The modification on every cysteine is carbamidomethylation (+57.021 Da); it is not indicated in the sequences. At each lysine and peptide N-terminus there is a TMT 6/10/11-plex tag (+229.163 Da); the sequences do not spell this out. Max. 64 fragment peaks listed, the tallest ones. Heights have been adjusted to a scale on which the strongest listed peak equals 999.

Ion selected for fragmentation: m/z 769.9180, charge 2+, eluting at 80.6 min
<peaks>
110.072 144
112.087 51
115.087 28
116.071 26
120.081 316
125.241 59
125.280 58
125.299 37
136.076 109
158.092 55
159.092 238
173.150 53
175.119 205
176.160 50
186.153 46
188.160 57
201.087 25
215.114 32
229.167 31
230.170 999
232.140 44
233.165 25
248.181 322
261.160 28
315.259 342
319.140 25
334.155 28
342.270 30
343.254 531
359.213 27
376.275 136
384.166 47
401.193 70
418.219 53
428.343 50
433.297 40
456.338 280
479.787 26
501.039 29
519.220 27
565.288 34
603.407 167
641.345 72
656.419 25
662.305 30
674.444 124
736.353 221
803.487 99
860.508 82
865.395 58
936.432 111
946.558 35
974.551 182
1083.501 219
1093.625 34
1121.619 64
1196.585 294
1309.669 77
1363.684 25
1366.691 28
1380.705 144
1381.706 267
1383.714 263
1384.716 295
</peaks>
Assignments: 175.119 y1+; 232.140 y2+; 418.219 y3+; 565.288 y4+; 736.353 y6+; 865.395 y7+; 936.432 y8+; 1083.501 y9+; 1196.585 y10+; 343.254 b1+; 456.338 b2+; 603.407 b3+; 674.444 b4+; 803.487 b5+; 860.508 b6+; 974.551 b7+; 1121.619 b8+; 158.092 y1-NH3+; 215.114 y2-NH3+; 401.193 y3-NH3+; 662.305 y5-NH3+; 315.259 a1+; 428.343 a2+; 946.558 a7+; 1093.625 a8+; 201.087 int AE; 233.165 int IF-CO; 261.160 int IF; 319.140 int GNF; 334.155 int FW; 112.087 immonium R-NH3; 120.081 immonium F; 159.092 immonium W; 230.170 intact tag
Peptide matches:
- IIFAEGNFWGR (prob. 0.99)
PTMs: only the fixed ones
Formula: C71[13C]4H108N17[15N]O17
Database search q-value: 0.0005
Protein: Ornithine aminotransferase (OAT, A0A8C5CPR5)
Observed mass: 1537.821 Da
Stretches of unproven order: none

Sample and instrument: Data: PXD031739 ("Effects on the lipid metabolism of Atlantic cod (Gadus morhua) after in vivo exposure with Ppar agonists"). This sample is of Gadus morhua origin. Experimental condition: material: liver. Protein cleavage by trypsin. Spectra from Q Exactive, fragmentation method HCD.